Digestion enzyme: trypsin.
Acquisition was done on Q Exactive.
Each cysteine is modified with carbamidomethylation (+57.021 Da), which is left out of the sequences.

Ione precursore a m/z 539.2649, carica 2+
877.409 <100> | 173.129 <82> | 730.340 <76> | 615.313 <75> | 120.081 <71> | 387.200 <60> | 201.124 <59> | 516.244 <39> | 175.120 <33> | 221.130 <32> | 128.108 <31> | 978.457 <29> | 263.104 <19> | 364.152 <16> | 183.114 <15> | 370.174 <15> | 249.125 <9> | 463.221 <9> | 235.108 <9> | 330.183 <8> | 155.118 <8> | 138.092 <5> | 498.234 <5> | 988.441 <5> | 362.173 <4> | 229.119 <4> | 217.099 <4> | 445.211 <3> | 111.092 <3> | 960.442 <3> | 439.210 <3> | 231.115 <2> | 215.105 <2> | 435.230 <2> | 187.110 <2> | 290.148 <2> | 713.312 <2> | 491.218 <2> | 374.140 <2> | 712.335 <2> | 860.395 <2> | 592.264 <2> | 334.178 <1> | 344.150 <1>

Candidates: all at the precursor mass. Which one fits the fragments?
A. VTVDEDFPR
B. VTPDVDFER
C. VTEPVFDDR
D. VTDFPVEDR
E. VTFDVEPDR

Option E. Matched fragment ions of the b and y series: 5 for A, 5 for B, 6 for C, 8 for D and 11 for E.

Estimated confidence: 99%
Ion assignments:
ion	m/z
y7+	877.409
a2+	173.129
y6+	730.340
y5+	615.313
imm. F	120.081
y3+	387.200
b2+	201.124
y4+	516.244
y1+	175.120
internal-TF-CO	221.130
y8+	978.457
internal-FD	263.104
internal-TFD	364.152
b2-H2O+	183.114
y3-NH3+	370.174
internal-TF	249.125
b4+	463.221
internal-FD-CO	235.108
b3-H2O+	330.183
y4-H2O+	498.234
internal-FDV	362.173
internal-VE	229.119
b4-H2O+	445.211
y8-H2O+	960.442
y7++	439.210
internal-TF-H2O	231.115
internal-DV	215.105
internal-DV-CO	187.110
y2+	290.148
y6-NH3+	713.312
internal-FDVE	491.218
y6-H2O+	712.335